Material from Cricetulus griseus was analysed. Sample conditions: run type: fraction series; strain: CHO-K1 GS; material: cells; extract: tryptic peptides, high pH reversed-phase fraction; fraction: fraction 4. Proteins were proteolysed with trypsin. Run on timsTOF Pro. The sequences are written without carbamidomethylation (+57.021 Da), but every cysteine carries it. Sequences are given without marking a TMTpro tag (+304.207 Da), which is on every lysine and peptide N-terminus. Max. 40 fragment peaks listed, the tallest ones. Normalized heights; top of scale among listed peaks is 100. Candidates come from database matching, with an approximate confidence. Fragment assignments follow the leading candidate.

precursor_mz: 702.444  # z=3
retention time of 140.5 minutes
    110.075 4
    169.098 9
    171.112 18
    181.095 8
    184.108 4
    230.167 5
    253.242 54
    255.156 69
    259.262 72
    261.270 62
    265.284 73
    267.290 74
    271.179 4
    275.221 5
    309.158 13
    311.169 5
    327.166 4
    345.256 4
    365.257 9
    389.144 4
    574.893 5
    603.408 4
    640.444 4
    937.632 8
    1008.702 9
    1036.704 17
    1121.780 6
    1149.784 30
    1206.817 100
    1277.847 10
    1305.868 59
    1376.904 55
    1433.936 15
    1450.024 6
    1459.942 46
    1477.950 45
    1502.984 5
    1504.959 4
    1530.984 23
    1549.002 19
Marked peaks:
937.632 → b3
1036.704 → b4
1149.784 → b5
1206.817 → b6
1305.868 → b7
1376.904 → b8
1477.950 → b9
1549.002 → b10
1459.942 → b9-H2O
1530.984 → b10-H2O
1008.702 → a4
169.098 → int AP
171.112 → int LG
309.158 → int PTQ-H2O
327.166 → int PTQ
Proposed sequence: KVTVLGVATAPTQVL
ID confidence: 99%
Modifications: only the fixed ones | Theoretical neutral mass: 2104.3117 Da | Bonds covered: 8 of 14 | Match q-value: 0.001 | Specificity: one end was not made by the enzyme | Order taken from the database: K1-T3, P11-L15